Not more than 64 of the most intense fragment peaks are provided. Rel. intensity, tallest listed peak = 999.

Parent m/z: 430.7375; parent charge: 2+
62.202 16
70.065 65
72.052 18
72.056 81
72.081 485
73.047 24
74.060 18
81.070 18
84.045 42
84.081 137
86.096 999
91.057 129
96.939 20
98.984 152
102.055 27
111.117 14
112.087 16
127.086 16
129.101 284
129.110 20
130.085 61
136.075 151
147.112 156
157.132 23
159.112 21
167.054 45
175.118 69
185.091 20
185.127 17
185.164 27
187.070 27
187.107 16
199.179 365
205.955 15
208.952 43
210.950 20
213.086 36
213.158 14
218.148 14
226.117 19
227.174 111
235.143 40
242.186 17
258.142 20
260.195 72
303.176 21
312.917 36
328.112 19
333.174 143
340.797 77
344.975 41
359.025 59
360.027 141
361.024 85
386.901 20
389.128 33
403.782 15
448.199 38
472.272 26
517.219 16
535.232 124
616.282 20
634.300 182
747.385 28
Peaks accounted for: 147.112 [y1]; 333.174 [y3]; 448.199 [y4]; 535.232 [y5]; 634.300 [y6]; 747.385 [y7]; 227.174 [b2]; 129.101 [y1-H2O]; 130.085 [y1-NH3]; 258.142 [y2-H2O]; 517.219 [y5-H2O]; 199.179 [a2]; 159.112 [internal-VS-CO]; 185.164 [internal-LV-CO]; 187.070 [internal-GE]; 187.107 [internal-VS]; 213.158 [internal-LV]; 389.128 [internal-SDGE]; 72.081 [immonium V]; 84.045 [immonium E-H2O]; 84.081 [immonium K-NH3]; 86.096 [immonium L/I]; 102.055 [immonium E]
Putative peptide: LLVSDGEK (0.99)
Modified residues: none
Chemical formula: C37H65N9O14
Matched intensity: 65%
Cleavages seen: 6 of 7
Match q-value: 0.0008
Protein match: Aspartyl/glutamyl-tRNA(Asn/Gln) amidotransferase subunit C (gatC, A0A0K2GFV1)
Neutral mass: 859.460 Da
Order taken from the database: G6-E7

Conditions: Sampled organism(s): Nitrospira moscoviensis. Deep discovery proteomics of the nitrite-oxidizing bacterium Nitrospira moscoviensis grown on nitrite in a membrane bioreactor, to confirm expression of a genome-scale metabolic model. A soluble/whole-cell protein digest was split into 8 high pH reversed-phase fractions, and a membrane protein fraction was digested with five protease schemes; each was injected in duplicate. Sample details: run type: fraction series; strain: M-1; genome: NZ_CP011801.1; material: cells; medium: NOB mineral salts medium with nitrite; setting: membrane bioreactor, steady state; extract: soluble protein fraction, high pH reversed-phase fractionated; fraction: high pH fraction 1. Digestion protease: trypsin. MS instrument: Q Exactive.